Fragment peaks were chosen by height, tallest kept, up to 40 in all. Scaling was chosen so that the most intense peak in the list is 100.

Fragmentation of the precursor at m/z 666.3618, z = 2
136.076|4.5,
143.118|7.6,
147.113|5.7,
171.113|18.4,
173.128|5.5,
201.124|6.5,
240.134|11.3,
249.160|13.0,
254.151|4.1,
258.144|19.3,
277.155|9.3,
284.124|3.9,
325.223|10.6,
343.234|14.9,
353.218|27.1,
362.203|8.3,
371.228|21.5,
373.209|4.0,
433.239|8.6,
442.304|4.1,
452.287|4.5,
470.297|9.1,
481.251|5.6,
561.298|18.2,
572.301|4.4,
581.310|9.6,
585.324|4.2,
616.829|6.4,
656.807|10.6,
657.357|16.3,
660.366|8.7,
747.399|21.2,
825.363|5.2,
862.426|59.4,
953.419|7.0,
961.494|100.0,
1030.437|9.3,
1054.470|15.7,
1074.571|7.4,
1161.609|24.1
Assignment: VASIVDSVQASQK [very strong]
Modified residues: none
Elemental formula: C56H98N16O21
Calculated monoisotopic mass: 1330.7092 Da
Precursor error: -0.1 ppm
Share of listed intensity explained: 82%
Observed mass: 1330.709 Da
Fragment matches:
136.076|4.5 ?,
143.118|7.6 a2,
147.113|5.7 y1,
171.113|18.4 b2,
173.128|5.5 int. SI-CO,
201.124|6.5 int. SI,
240.134|11.3 b3-H2O,
249.160|13.0 ?,
254.151|4.1 ?,
258.144|19.3 b3,
277.155|9.3 ?,
284.124|3.9 ?,
325.223|10.6 ?,
343.234|14.9 a4,
353.218|27.1 b4-H2O,
362.203|8.3 y3,
371.228|21.5 b4,
373.209|4.0 ?,
433.239|8.6 y4,
442.304|4.1 a5,
452.287|4.5 b5-H2O,
470.297|9.1 b5,
481.251|5.6 y9++,
561.298|18.2 y5,
572.301|4.4 y11-H2O++,
581.310|9.6 y11++,
585.324|4.2 b6,
616.829|6.4 y12++,
656.807|10.6 ?,
657.357|16.3 prec-H2O++,
660.366|8.7 y6,
747.399|21.2 y7,
825.363|5.2 ?,
862.426|59.4 y8,
953.419|7.0 ?,
961.494|100.0 y9,
1030.437|9.3 ?,
1054.470|15.7 ?,
1074.571|7.4 y10,
1161.609|24.1 y11

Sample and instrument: Sample conditions: run type: standard. The experiment used HCD for fragmentation. The peptides are synthetic standards.